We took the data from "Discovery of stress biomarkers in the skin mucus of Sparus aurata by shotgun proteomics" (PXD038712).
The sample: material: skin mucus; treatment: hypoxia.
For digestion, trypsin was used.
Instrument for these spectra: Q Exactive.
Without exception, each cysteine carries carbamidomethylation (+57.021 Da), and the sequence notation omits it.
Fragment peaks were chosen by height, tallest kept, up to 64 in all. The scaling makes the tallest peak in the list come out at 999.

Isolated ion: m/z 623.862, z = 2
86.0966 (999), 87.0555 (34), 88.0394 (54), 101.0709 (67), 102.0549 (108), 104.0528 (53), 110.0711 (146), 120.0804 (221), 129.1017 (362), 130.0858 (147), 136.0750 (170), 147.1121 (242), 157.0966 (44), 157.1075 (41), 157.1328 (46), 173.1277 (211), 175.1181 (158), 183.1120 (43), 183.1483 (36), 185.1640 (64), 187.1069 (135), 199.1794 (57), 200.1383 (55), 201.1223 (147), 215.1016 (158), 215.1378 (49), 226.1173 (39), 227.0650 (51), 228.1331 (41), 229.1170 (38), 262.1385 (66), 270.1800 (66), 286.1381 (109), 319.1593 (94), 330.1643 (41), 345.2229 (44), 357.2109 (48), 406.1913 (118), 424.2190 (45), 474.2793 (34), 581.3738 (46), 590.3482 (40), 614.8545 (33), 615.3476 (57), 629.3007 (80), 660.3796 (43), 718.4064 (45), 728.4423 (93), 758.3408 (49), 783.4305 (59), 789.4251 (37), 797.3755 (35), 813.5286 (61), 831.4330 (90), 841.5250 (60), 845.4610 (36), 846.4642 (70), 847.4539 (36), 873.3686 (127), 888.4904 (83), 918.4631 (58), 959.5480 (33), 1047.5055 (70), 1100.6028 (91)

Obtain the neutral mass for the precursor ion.
M = (m/z − 1.00728) × 2 = 1245.709 Da.

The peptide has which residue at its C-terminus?
Lysine, written K.

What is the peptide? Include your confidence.
1. RLPLTFLSGDK (99%)

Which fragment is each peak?
86.0966 -> Imm-L/I, 88.0394 -> Imm-D, 120.0804 -> Imm-F, 129.1017 -> y1-H2O, 130.0858 -> y1-NH3, 147.1121 -> y1, 262.1385 -> y2, 319.1593 -> y3, 406.1913 -> y4, 581.3738 -> b5, 614.8545 -> parent-H2O²⁺, 615.3476 -> parent-NH3²⁺, 728.4423 -> b6, 813.5286 -> a7, 841.5250 -> b7, 1100.6028 -> b10

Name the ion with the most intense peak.
m/z 86.0966 is labelled Imm-L/I, which refers to the immonium ion of leucine or isoleucine.

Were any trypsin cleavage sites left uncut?
The enzyme failed to cut after R1, giving a count of 1.

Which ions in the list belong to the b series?
b5, b6, b7 and b10.

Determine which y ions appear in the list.
y1, y2, y3 and y4.